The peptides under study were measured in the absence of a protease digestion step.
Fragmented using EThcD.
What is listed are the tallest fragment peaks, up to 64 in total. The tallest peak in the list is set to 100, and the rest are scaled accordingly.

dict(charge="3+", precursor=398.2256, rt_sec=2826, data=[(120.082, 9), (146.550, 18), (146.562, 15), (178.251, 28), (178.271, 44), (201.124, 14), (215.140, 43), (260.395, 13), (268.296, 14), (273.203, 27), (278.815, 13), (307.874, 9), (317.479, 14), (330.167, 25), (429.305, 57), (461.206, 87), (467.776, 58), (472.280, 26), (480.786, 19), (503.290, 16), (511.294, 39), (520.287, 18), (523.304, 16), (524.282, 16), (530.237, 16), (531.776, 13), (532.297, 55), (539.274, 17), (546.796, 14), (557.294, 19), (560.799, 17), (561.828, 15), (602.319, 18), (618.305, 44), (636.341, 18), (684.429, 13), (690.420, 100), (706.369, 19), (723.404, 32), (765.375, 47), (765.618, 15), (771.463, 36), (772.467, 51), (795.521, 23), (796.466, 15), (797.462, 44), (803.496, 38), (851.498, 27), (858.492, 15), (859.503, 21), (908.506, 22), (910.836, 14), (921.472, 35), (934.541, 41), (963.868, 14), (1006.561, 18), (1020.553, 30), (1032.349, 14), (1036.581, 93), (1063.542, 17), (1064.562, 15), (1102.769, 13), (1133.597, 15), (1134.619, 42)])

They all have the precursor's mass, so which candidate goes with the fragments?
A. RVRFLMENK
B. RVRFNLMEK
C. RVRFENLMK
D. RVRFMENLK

B fits best. The matched b, y, c and z ions number 8 for A, 13 for B, 8 for C and 9 for D.

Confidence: very high
Fragment matches:
imm(F): 120.082
c2: 273.203
c3: 429.305
c7(2+): 467.776
y4: 520.287
c8(2+): 532.297
z5: 618.305
c5: 690.420
z6: 765.375
c6: 803.496
z7: 921.472
c7: 934.541
z8: 1020.553
y8: 1036.581